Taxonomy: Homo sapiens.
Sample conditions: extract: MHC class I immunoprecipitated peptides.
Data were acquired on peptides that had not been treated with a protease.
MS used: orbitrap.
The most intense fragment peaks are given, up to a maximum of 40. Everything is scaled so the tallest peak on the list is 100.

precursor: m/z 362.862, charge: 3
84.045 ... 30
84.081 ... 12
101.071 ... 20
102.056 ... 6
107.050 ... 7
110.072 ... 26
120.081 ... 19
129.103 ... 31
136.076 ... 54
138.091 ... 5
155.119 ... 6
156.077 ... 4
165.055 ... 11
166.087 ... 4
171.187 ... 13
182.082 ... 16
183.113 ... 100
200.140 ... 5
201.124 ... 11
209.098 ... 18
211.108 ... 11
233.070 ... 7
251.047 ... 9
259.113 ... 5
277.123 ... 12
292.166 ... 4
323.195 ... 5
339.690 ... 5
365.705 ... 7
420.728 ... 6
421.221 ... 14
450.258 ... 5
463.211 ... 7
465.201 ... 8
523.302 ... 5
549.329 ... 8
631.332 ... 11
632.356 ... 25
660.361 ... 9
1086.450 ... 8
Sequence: EVQVVRGHY (90%)
Modified residues: none; Elemental formula: C48H75N15O14; Explained intensity: 37%; Measured neutral mass: 1085.564 Da; Residues the ladder does not order: E1-Q3, V5-H8
Assignments: y(1)+ 182.082; y(5)+ 631.332; y(6)++ 365.705; y(7)-NH3++ 421.221; b(2)-H2O+ 211.108; a(1)+ 102.056; a(2)+ 201.124; int. VRGH 450.258; imm E-H2O 84.045; imm Q 101.071; imm H 110.072; imm Y 136.076